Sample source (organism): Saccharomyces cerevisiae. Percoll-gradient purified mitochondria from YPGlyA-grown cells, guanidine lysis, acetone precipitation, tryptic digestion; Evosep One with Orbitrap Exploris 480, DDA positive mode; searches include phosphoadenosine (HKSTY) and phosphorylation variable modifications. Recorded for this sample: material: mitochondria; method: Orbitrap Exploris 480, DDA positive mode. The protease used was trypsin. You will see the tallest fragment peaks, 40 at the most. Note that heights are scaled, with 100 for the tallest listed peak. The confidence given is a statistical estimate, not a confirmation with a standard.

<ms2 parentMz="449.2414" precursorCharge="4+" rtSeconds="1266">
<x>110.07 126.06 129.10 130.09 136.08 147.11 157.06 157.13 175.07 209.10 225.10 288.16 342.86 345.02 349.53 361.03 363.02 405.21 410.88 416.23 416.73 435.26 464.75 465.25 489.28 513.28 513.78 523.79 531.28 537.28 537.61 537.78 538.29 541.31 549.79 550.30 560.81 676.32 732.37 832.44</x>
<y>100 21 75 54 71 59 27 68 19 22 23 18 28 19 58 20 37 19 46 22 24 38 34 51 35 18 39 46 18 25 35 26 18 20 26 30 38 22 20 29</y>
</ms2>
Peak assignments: 147.11 -> y1 +K | 560.81 -> y9^2 | 537.28 -> y14^3 | 537.78 -> b10^2 | 732.37 -> b13^2 +PEY | 129.10 -> y1-H2O | 130.09 -> y1-NH3 | 157.13 -> a2 | 110.07 -> imm. H | 136.08 -> imm. Y | 537.61 -> y14^3 isotope
Peptide call: AIHSHGAPFRPEYALK - 90%
Mods: none
Formula: C83H124N24O21
Monoisotopic mass: 1792.9373 Da
Precursor mass error: -0.4 ppm
Share of listed intensity explained: 41%
Bonds covered: 5 of 15
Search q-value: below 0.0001
Order taken from the database: A1-I2, H3-A7, P8-R10, P11-Y13, A14-L15